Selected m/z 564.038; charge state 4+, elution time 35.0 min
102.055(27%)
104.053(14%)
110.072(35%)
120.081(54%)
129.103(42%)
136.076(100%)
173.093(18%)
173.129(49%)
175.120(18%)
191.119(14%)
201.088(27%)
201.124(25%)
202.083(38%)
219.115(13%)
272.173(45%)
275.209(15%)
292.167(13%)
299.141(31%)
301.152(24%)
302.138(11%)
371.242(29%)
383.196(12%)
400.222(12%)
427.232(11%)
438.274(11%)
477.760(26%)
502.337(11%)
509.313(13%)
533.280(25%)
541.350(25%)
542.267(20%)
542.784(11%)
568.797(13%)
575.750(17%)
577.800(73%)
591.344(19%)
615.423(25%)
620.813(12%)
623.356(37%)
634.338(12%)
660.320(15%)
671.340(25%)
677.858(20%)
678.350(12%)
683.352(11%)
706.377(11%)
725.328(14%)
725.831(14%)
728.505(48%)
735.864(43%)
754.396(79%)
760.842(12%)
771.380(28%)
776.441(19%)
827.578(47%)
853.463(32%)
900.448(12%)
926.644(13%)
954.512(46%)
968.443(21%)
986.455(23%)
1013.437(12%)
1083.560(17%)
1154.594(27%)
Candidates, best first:
#1 YYKLDSESIAETVMNAYKK (high)
Molecular formula: C101H157N23O33S
Matched intensity: 54%
Backbone bonds with an ion: 11 of 18
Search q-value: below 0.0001
Organism: Methanococcus maripaludis
Assignments:
| m/z | ion |
|---|---|
| 136.076 | imm Y |
| 754.396 | y6 |
| 577.800 | y10^2+ |
| 173.129 | int. SI-CO |
| 954.512 | y8 |
| 129.103 | y1-H2O |
| 623.356 | y5 |
| 853.463 | y7 |
| 299.141 | a2 |
| 102.055 | imm E |
| 201.088 | int. AE |
| 1154.594 | y10 |
| 477.760 | y8^2+ |
| 201.124 | int. SI |
| 533.280 | y9-H2O^2+ |
| 986.455 | b8 |
| 968.443 | b8-H2O |
| 677.858 | y12^2+ |
| 173.093 | int. AE-CO |
| 1083.560 | y9 |
| 275.209 | y2 |
| 104.053 | imm M |
| 509.313 | y4 |
| 568.797 | y10-H2O^2+ |
| 219.115 | b3-H2O^2+ |
| 292.167 | int. YK |
| 634.338 | y11^2+ |
| 438.274 | y3 |
| 302.138 | int. AET |
| 427.232 | y7^2+ |

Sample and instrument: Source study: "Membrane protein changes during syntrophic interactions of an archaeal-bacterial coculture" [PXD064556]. Species in the dataset: Nitratidesulfovibrio vulgaris str. Hildenborough and Methanococcus maripaludis S2. Sample details: material: whole cells; medium: CCMA medium, anaerobic, 37 °C; time: stationary phase. The digest was prepared with trypsin. Spectra were recorded on Orbitrap Exploris 480 using HCD fragmentation.